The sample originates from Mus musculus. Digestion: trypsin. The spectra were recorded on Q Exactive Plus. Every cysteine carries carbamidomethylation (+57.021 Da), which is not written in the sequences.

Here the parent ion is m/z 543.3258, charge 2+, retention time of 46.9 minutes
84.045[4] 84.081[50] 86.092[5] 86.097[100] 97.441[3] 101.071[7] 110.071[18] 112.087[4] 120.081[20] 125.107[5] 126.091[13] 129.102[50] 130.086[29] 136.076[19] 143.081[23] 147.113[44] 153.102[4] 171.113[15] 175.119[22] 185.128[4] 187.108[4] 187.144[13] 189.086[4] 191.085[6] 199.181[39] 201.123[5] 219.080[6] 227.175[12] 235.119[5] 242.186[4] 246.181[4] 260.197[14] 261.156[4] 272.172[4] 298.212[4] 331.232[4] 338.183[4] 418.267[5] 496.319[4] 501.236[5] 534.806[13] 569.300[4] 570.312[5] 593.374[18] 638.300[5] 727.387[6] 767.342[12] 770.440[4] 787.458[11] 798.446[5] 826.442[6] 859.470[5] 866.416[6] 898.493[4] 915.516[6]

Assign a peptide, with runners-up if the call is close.
LIEHPHVLK
Assignment confidence: 0.99
Could also be: none close

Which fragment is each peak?
84.045 = Imm-E-H2O; 84.081 = Imm-K-NH3; 86.097 = Imm-L/I; 110.071 = Imm-H; 129.102 = y1-H2O; 130.086 = y1-NH3; 147.113 = y1; 199.181 = a2; 227.175 = b2; 235.119 = int(HP); 242.186 = y2-H2O; 260.197 = y2; 496.319 = y4; 534.806 = prec-NH3++; 593.374 = y5; 727.387 = b6; 826.442 = b7; 859.470 = y7

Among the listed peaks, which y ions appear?
y1, y2, y4, y5 and y7.

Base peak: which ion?
The peak at m/z 86.097 is the ion Imm-L/I, which here means the immonium ion of leucine or isoleucine.

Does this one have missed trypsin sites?
Zero.

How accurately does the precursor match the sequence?
Referenced to the computed m/z of 543.3269, the error is -2.1 ppm.